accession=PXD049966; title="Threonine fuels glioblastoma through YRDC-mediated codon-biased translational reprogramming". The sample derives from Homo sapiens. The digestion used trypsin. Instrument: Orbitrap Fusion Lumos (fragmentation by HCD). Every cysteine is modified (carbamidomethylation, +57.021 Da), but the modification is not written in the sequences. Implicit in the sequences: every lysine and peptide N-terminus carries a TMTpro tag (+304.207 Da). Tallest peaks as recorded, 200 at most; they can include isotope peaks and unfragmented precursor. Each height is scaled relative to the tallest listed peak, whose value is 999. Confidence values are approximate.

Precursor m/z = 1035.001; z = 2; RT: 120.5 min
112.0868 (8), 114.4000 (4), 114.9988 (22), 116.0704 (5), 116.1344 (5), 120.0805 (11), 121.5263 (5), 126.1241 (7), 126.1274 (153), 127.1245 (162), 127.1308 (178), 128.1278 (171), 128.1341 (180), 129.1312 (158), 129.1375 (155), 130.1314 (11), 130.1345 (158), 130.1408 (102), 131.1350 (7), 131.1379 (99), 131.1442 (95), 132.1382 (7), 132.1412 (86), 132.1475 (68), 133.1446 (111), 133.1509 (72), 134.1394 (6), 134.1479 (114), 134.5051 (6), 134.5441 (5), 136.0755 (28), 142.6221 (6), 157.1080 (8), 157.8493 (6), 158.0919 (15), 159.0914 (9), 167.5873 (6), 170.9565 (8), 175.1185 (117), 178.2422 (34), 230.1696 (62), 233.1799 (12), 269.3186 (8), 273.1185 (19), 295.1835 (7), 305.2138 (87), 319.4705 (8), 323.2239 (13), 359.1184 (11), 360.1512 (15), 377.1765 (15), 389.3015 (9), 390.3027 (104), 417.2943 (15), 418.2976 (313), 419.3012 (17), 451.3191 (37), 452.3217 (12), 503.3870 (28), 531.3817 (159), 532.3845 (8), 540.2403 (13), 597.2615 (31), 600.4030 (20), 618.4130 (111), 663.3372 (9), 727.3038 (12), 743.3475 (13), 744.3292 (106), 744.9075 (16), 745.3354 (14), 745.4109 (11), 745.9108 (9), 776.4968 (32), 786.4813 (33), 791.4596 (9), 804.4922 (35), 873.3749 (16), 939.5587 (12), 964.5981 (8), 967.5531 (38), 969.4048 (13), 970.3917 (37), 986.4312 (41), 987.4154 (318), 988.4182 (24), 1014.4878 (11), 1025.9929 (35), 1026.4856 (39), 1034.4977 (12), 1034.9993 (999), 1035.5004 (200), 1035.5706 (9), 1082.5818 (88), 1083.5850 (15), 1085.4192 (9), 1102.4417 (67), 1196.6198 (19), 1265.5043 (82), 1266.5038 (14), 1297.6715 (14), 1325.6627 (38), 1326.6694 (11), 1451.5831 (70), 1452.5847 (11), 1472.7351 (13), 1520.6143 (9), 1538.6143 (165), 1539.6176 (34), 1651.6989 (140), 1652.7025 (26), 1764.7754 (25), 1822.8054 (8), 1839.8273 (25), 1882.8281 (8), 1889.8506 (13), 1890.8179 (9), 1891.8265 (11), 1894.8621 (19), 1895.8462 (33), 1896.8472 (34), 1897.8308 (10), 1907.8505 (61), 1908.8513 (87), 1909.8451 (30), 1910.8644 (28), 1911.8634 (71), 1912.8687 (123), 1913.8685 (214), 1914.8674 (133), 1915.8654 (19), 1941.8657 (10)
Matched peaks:
175.1185 → y1 +R
377.1765 → y3 +SN[+0.9840]
540.2403 → y4 +Y
597.2615 → y5 +G
744.3292 → y6 +F
873.3749 → y7 +E
987.4154 → y8 +N
1102.4417 → y9 +D
1265.5043 → y10 +Y
1451.5831 → y11 +W
1538.6143 → y12 +S
1651.6989 → y13 +I
418.2976 → b1 +L
531.3817 → b2 +I
618.4130 → b3 +S
804.4922 → b4 +W
967.5531 → b5 +Y
1082.5818 → b6 +D
1196.6198 → b7 +N
1325.6627 → b8 +E
1472.7351 → b9 +F
1894.8621 → b13
157.1080 → y1-H2O
158.0919 → y1-NH3
273.1185 → y2-NH3
360.1512 → y3-NH3
727.3038 → y6-NH3
969.4048 → y8-H2O
970.3917 → y8-NH3
1085.4192 → y9-NH3
1520.6143 → y12-H2O
600.4030 → b3-H2O
786.4813 → b4-H2O
390.3027 → a1
503.3870 → a2
776.4968 → a4
939.5587 → a5
1297.6715 → a8
1025.9929 → precursor-H2O 2+
1034.9993 → precursor 2+
359.1184 → internal DNE
112.0868 → immonium R-NH3
120.0805 → immonium F
136.0755 → immonium Y
159.0914 → immonium W
305.2138 → intact tag
126.1241 → reporter ion
126.1274 → reporter ion
127.1245 → reporter ion
127.1308 → reporter ion
128.1278 → reporter ion
128.1341 → reporter ion
129.1312 → reporter ion
129.1375 → reporter ion
130.1314 → reporter ion
130.1345 → reporter ion
130.1408 → reporter ion
131.1350 → reporter ion
131.1379 → reporter ion
131.1442 → reporter ion
132.1382 → reporter ion
132.1412 → reporter ion
132.1475 → reporter ion
133.1446 → reporter ion
133.1509 → reporter ion
134.1394 → reporter ion
134.1479 → reporter ion
419.3012 → b1 M+1
532.3845 → b2 M+1
745.3354 → y6 M+1
988.4182 → y8 M+1
1026.4856 → precursor-H2O 2+ M+1
1035.5004 → precursor 2+ M+1
1083.5850 → b6 M+1
1266.5038 → y10 M+1
1326.6694 → b8 M+1
1452.5847 → y11 M+1
1539.6176 → y12 M+1
1652.7025 → y13 M+1
Plausible peptides: {"LISWYDNEFGYSN[+0.9840]R": 0.99}
Calculated monoisotopic mass: 2067.9863 Da
Protein's organism: Homo sapiens
Order not shown by the fragments: S12-N13